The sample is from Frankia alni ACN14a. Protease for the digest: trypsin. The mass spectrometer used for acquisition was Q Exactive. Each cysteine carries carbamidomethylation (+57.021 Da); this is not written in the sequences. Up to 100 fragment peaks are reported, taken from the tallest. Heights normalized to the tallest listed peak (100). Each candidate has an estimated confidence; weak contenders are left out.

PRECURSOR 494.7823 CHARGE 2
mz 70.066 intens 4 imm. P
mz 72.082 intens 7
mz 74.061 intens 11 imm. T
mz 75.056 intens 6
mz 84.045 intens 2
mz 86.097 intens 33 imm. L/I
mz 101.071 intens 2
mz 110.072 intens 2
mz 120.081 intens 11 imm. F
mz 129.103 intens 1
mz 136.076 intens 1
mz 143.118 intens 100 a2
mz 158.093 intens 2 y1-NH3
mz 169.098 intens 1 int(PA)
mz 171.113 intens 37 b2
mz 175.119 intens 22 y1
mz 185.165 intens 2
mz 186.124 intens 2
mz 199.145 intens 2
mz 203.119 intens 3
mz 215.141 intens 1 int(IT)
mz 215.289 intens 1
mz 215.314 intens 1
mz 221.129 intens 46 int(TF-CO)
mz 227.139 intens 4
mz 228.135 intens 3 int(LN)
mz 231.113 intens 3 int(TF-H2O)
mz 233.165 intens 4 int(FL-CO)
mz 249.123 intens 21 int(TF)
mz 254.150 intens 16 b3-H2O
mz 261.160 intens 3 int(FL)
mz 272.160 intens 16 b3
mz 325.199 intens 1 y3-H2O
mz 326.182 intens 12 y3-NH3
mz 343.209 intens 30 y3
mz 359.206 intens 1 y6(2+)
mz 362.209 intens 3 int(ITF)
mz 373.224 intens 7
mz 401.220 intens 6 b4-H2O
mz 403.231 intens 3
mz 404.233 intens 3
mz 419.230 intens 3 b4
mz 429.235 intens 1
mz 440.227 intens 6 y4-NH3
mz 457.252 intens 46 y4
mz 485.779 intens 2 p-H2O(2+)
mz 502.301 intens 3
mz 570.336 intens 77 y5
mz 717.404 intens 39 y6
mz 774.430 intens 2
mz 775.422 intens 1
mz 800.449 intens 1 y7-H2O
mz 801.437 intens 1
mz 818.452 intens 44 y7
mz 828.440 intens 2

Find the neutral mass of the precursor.
A neutral mass of 987.550 Da follows from (m/z − 1.00728) × 2.

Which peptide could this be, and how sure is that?
GITFLNPAR - 99%

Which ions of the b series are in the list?
b2, b3 and b4.